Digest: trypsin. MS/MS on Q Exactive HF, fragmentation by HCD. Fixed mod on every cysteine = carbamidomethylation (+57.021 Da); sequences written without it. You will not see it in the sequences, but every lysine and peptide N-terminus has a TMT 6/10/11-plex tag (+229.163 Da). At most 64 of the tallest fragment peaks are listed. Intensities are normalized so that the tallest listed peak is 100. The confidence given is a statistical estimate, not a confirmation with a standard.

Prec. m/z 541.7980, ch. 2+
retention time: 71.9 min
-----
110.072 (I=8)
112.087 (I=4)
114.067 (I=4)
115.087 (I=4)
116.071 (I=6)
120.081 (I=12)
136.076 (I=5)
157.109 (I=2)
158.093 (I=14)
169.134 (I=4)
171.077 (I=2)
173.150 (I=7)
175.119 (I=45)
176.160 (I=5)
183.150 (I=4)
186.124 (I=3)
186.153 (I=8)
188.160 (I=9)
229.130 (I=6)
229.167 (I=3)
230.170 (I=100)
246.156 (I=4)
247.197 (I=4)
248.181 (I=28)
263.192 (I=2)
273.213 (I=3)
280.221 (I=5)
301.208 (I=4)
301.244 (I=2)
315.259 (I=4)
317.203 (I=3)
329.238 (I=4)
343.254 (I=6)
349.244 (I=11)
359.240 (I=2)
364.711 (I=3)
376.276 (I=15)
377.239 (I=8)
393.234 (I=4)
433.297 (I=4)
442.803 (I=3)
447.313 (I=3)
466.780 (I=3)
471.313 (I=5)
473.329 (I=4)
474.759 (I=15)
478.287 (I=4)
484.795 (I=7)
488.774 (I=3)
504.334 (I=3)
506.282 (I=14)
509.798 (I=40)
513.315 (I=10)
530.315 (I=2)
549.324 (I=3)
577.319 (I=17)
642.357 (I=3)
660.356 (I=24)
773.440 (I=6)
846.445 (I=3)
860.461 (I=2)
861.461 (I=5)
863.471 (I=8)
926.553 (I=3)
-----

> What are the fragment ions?
m/z 175.12: y1
m/z 246.16: y2
m/z 359.24: y3
m/z 377.24: b1
m/z 506.28: b2
m/z 577.32: b3
m/z 157.11: y1-18
m/z 158.09: y1-17
m/z 229.13: y2-17
m/z 513.32: y5-64
m/z 642.36: y6-64
m/z 660.36: b4-64
m/z 773.44: b5-64
m/z 349.24: a1
m/z 478.29: a2
m/z 549.32: a3
m/z 509.80: prec-64^2
m/z 112.09: Imm-R-17
m/z 120.08: Imm-F
m/z 230.17: whole tag

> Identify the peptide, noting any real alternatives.
FEAM[+15.9949]LAR (0.95)